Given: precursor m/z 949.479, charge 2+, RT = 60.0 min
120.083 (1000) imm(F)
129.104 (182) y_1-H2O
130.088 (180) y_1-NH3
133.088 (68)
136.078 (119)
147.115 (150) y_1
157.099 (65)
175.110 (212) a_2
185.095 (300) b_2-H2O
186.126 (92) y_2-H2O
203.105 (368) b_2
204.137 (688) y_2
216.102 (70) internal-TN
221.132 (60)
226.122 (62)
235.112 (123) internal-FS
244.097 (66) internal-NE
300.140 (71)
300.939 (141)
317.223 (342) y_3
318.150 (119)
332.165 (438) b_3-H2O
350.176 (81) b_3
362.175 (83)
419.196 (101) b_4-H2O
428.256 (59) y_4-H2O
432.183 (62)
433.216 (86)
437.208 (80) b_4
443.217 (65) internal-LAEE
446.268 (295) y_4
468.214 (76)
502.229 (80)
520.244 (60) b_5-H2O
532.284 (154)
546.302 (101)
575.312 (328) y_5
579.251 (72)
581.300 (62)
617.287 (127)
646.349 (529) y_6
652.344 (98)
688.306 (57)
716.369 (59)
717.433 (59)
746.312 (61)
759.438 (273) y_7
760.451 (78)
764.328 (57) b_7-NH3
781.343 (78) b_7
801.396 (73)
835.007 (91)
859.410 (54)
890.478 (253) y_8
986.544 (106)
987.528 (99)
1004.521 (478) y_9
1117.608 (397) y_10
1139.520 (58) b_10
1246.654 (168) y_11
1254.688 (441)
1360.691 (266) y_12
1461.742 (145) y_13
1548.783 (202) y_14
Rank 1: TTFSTNELNMLAEEIGK - very high
PTMs: none
Calculated monoisotopic mass: 1896.9139 Da
Bonds covered: 15 of 16
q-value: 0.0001
Measured neutral mass: 1896.943 Da
Order taken from the database: none

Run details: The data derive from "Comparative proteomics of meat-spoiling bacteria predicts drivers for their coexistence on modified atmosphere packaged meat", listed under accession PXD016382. The protease here was trypsin. Which instrument and fragmentation? Q Exactive HF-X and HCD.